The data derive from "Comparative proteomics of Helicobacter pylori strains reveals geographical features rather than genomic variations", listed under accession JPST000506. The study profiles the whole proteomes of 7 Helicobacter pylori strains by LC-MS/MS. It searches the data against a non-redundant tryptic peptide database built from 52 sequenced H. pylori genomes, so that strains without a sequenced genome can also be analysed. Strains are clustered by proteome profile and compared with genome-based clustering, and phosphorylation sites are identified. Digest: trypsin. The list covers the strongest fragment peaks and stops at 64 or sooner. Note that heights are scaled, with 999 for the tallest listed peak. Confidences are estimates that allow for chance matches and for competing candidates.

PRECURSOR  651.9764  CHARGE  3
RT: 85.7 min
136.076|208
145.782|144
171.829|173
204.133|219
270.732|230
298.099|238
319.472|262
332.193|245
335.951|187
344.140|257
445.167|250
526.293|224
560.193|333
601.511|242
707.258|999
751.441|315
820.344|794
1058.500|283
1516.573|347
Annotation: y2 +GK = 204.133, y3 +Q = 332.193, b2 +HC(cam) = 298.099, b4 +DF = 560.193, b5 +F = 707.258, b6 +L = 820.344, int LDD = 344.140
Possible sequences:
1) HC(cam)DFFLLDDAQFLQGK (90%)
Mods: carbamidomethylation on C2
Formula: C89H128N22O26S
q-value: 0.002
Taxon: Helicobacter pylori
Neutral mass: 1952.907 Da